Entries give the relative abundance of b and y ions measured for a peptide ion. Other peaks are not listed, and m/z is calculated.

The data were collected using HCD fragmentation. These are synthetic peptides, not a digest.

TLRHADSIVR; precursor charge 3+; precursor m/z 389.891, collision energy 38
175.119 | 100 [y1] / 186.124 | 1 [b3^2] / 215.139 | 9 [b2] / 254.653 | 17 [b4^2] / 274.187 | 50 [y2] /
290.172 | 6 [b5^2] / 347.685 | 16 [b6^2] / 371.240 | 54 [b3] / 387.271 | 22 [y3] / 391.201 | 4 [b7^2] /
399.217 | 14 [y7^2] / 474.303 | 88 [y4] / 477.267 | 13 [y8^2] / 508.299 | 27 [b4] / 533.809 | 13 [y9^2] /
579.336 | 3 [b5] / 589.330 | 46 [y5] / 660.367 | 24 [y6] / 694.363 | 9 [b6] / 781.395 | 3 [b7] /
797.426 | 11 [y7]

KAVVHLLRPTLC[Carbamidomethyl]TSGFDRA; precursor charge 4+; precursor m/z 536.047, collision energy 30
200.139 | 2 [b2] / 246.156 | 14 [y2] / 254.629 | 6 [y4^2] / 268.171 | 16 [b5^2] / 283.140 | 4 [y5^2] /
299.208 | 3 [b3] / 324.713 | 3 [b6^2] / 326.656 | 12 [y6^2] / 361.183 | 16 [y3] / 372.573 | 3 [b10^3] /
377.180 | 4 [y7^2] / 381.255 | 5 [b7^2] / 398.276 | 12 [b4] / 410.268 | 9 [b11^3] / 457.195 | 7 [y8^2] /
459.306 | 3 [b8^2] / 463.611 | 24 [b12^3] / 497.294 | 7 [b13^3] / 508.251 | 28 [y4] / 535.335 | 23 [b5] /
558.356 | 10 [b10^2] / 565.273 | 100 [y5] / 581.970 | 13 [y15^3] / 612.788 | 3 [y11^2] / 614.898 | 38 [b11^2] /
614.993 | 4 [y16^3] / 648.016 | 7 [y17^3] / 652.305 | 94 [y6] / 671.695 | 33 [y18^3] / 690.838 | 4 [y12^2] /
694.913 | 32 [b12^2] / 745.437 | 14 [b13^2] / 747.380 | 33 [y13^2] / 753.353 | 46 [y7] / 803.922 | 29 [y14^2] /
817.464 | 7 [b15^2] / 872.452 | 6 [y15^2] / 913.383 | 5 [y8]

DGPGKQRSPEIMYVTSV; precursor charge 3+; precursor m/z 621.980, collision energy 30
118.086 | 36 [y1] / 205.118 | 87 [y2] / 306.166 | 16 [y3] / 526.760 | 4 [b10^2] / 583.302 | 33 [b11^2] /
648.822 | 82 [b12^2] / 699.338 | 5 [y6] / 730.354 | 100 [b13^2] / 779.888 | 42 [b14^2] / 830.412 | 11 [b15^2] /
873.928 | 4 [b16^2] / 1165.596 | 4 [b11] / 1296.636 | 3 [b12]

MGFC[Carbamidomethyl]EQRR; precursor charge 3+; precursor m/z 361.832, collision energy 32
175.119 | 19 [y1] / 189.069 | 2 [b2] / 230.143 | 14 [y3^2] / 294.664 | 2 [y4^2] / 374.680 | 14 [y5^2] /
448.214 | 18 [y6^2] / 459.279 | 2 [y3] / 476.725 | 100 [y7^2] / 588.321 | 2 [y4] / 748.352 | 2 [y5]

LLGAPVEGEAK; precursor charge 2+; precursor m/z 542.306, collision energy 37
147.113 | 78 [y1] / 218.150 | 14 [y2] / 227.175 | 54 [b2] / 284.197 | 58 [b3] / 365.193 | 18 [y7^2] /
404.214 | 30 [y4] / 533.257 | 33 [y5] / 632.325 | 8 [y6] / 729.378 | 100 [y7] / 800.415 | 10 [y8] /
857.436 | 74 [y9] / 970.520 | 13 [y10]

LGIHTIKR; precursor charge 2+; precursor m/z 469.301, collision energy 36
171.113 | 10 [b2] / 175.119 | 72 [y1] / 303.214 | 5 [y2] / 327.706 | 76 [y5^2] / 384.248 | 4 [y6^2] /
412.759 | 23 [y7^2] / 416.298 | 29 [y3] / 421.256 | 4 [b4] / 517.346 | 100 [y4] / 522.303 | 4 [b5] /
654.405 | 69 [y5] / 824.510 | 17 [y7]

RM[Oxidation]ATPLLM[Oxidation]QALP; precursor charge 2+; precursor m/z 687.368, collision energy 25
116.071 | 6 [y1] / 229.155 | 5 [y2] / 300.192 | 1 [y3] / 304.144 | 1 [b2] / 375.181 | 1 [b3] /
400.228 | 2 [b7^2] / 428.250 | 1 [y4] / 473.746 | 11 [b8^2] / 476.229 | 4 [b4] / 537.775 | 30 [b9^2] /
573.294 | 100 [b10^2] / 575.286 | 1 [y5] / 629.836 | 15 [b11^2] / 686.365 | 3 [b6] / 799.449 | 7 [b7] /
898.507 | 1 [y8] / 946.485 | 4 [b8] / 1074.543 | 1 [b9] / 1145.581 | 5 [b10] / 1258.665 | 3 [b11]

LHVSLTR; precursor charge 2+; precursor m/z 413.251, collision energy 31
175.119 | 8 [y1] / 251.150 | 52 [b2] / 276.167 | 2 [y2] / 350.219 | 8 [b3] / 356.709 | 62 [y6^2] /
389.251 | 3 [y3] / 437.251 | 1 [b4] / 476.283 | 48 [y4] / 550.335 | 1 [b5] / 575.351 | 100 [y5] /
712.410 | 5 [y6]